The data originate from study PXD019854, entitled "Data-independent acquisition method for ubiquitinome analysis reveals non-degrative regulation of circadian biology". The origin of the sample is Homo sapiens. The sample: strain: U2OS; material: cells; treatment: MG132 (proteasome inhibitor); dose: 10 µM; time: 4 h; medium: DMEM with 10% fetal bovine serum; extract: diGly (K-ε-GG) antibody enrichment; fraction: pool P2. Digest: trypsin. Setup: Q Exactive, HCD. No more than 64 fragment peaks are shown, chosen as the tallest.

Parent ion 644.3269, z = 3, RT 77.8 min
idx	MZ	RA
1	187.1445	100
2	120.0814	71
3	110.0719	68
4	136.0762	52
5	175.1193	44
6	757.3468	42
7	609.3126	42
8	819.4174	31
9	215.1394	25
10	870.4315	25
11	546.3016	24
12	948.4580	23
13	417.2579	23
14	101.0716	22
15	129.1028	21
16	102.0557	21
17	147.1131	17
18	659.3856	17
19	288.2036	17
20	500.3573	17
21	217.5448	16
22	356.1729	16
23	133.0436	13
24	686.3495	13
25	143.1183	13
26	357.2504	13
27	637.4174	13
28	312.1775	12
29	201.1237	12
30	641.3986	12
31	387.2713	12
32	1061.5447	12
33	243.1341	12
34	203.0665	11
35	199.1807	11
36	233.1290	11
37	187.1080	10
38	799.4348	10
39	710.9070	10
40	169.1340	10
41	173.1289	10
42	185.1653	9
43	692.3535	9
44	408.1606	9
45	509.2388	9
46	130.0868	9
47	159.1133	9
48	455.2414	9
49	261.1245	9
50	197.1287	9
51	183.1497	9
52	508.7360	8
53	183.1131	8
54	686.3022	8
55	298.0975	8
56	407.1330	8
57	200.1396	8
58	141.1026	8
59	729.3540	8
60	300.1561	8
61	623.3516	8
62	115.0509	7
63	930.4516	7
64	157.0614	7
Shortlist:
1. AFHVC[Carbamidomethyl]AAILEC[Carbamidomethyl]LEK[GG]R (very strong)
Modifications: carbamidomethylation on C5, carbamidomethylation on C11 and a diglycine remnant of ubiquitin on K14
Calculated mass: 1929.9553 Da
Precursor mass error: +1.8 ppm
Intensity explained: 39%
Backbone bonds with an ion: 10 of 14
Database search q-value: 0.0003
Protein match: Fanconi anemia group A protein (FANCA, O15360)
Location: 1284-1298
Taxon: Homo sapiens
Observed mass: 1929.959 Da
Peak annotations: 102.0557 -> immonium E, 110.0719 -> immonium H, 120.0814 -> immonium F, 133.0436 -> immonium C(cam), 175.1193 -> y1, 356.1729 -> b3, 417.2579 -> y2, 455.2414 -> b4, 546.3016 -> y3, 659.3856 -> y4, 729.3540 -> a7, 757.3468 -> b7, 819.4174 -> y5, 870.4315 -> b8, 948.4580 -> y6, 1061.5447 -> y7